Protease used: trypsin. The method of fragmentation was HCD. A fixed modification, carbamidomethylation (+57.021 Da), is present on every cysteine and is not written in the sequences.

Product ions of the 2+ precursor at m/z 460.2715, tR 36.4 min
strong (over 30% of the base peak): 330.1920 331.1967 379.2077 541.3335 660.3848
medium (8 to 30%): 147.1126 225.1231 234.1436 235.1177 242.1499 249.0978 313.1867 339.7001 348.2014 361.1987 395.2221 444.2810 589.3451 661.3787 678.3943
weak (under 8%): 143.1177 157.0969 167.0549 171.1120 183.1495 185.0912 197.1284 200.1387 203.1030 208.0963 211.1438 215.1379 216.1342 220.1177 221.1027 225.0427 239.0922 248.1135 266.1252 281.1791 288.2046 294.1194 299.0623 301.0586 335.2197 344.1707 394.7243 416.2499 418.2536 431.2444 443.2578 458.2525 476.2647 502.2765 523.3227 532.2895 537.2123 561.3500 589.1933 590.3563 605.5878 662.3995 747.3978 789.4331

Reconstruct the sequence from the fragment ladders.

Precursor at m/z 460.2715 and 2+, hence neutral mass 918.528 Da.

Here is the y series, read from the C-terminus and starting from water plus a proton (19.018):
y1 147.1126: +128.0948 = K
y2 234.1436: +87.0310 = S
y3 331.1967: +97.0531 = P
y4 444.2810: +113.0843 = L/I
y5 541.3335: +97.0525 = P
y6 678.3943: +137.0608 = H
Subtract the last y ion from the whole peptide (MH+): 241.14 = maybe L/I + Q; order not shown

b ladder as read from the N-terminus, with a proton (1.007) as the base:
b2 242.1499: +241.1426 = maybe L/I + Q; order not shown
b3 379.2077: +137.0578 = H
b4 476.2647: +97.0570 = P
b5 589.3451: +113.0804 = L/I
Going from the last b ion to the whole peptide (MH+ minus water): 312.18 = an unread stretch

The steps fix {241.1426}HPLPSK, where a mass stands for residues that they leave open. L stands for leucine or isoleucine, which have the same mass.

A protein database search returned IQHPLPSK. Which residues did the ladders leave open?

The gap of 241.1426 is IQ, calculated 241.143.
The peptide's calculated mass is 918.529 Da.

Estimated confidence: 0.99
Ion assignments: 331.1967 y3, 541.3335 y5, 379.2077 b3, 660.3848 y6-H2O, 678.3943 y6, 339.7001 y6²⁺, 242.1499 b2, 147.1126 y1, 444.2810 y4, 235.1177 internal HP, 348.2014 internal HPL, 234.1436 y2, 225.1231 b2-NH3, 361.1987 b3-H2O, 313.1867 y3-H2O, 589.3451 b5, 211.1438 internal PL, 394.7243 y7-H2O²⁺, 458.2525 b4-H2O, 216.1342 y2-H2O, 183.1495 internal PL-CO, 185.0912 internal PS, 476.2647 b4, 561.3500 a5, 523.3227 y5-H2O, 157.0969 internal PS-CO, 266.1252 internal QH